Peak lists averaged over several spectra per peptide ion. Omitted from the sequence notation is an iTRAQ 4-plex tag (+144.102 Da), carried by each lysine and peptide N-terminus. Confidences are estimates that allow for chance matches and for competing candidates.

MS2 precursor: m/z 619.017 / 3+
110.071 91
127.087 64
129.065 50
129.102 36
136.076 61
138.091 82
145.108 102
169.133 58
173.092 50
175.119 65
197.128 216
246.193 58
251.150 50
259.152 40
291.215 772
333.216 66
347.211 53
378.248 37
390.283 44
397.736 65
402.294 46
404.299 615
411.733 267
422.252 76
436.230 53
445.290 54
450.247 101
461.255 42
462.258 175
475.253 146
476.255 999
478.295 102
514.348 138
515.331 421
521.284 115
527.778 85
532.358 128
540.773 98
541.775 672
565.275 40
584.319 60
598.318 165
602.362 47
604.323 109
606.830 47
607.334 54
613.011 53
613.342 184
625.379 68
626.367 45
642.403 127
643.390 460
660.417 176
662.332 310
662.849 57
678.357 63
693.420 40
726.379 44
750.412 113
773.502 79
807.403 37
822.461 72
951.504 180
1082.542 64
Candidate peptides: {"EKFEEMIQQIK": "near certain, 99%"}
Modifications: only the fixed ones | Formula: C75[13C]9H139N18[15N]3O23S | Calculated mass: 1854.0286 Da | Matched intensity: 65% | Cleavages seen: 8 of 10 | Order not fixed by the main ion series: E1-F3
Identified fragments: intact tag = 145.11 | y1 = 291.22 | b3++ = 347.21 | y2 = 404.30 | b4++ = 411.73 | b5++ = 476.26 | y3-H2O = 514.35 | y3-NH3 = 515.33 | y3 = 532.36 | b6++ = 541.78 | b7++ = 598.32 | prec-H2O+++ = 613.01 | prec-NH3+++ = 613.34 | y4-H2O = 642.40 | y4-NH3 = 643.39 | y4 = 660.42 | KFEE internal = 678.36 | b3 = 693.42 | b9++ = 726.38 | y5 = 773.50 | b4 = 822.46 | b5 = 951.50 | b6 = 1082.54

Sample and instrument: The material is from Plasmodium falciparum. Fragmentation: HCD.